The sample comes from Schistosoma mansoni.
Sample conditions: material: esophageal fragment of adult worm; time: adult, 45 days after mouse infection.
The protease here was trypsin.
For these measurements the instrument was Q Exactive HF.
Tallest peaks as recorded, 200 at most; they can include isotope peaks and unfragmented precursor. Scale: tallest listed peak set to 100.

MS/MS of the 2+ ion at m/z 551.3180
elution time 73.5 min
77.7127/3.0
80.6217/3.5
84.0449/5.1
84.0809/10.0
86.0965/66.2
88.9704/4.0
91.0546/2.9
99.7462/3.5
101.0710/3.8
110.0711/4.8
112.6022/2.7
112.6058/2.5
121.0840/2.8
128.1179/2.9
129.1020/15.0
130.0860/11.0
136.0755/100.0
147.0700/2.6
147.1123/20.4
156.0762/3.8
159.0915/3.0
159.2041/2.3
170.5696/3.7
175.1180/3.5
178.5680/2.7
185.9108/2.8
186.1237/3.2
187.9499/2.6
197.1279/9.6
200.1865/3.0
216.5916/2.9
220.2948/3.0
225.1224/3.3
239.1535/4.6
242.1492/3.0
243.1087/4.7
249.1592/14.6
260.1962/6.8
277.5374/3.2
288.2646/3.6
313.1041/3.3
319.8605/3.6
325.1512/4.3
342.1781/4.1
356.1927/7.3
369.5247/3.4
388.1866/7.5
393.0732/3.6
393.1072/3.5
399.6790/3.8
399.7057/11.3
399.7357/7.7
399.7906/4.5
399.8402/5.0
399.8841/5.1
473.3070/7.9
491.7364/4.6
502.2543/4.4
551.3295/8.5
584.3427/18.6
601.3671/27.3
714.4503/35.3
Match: (pyro)-QLYLQNVLK, 99%
Formula: C52H84N12O14
Theoretical neutral mass: 1100.6230 Da
Explained intensity: 68%
Cleavages seen: 6 of 8
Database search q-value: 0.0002
Measured neutral mass: 1100.621 Da
Peaks accounted for: 84.0449: a1, 84.0809: imm K-NH3, 86.0965: imm L/I, 101.0710: imm Q, 129.1020: y1-H2O, 130.0860: y1-NH3, 136.0755: imm Y, 147.1123: y1, 197.1279: a2, 225.1224: b2, 242.1492: int(LQ), 243.1087: int(QN), 260.1962: y2, 342.1781: int(QNV), 356.1927: int(LQN), 388.1866: b3, 473.3070: y4, 584.3427: y5-NH3, 601.3671: y5, 714.4503: y6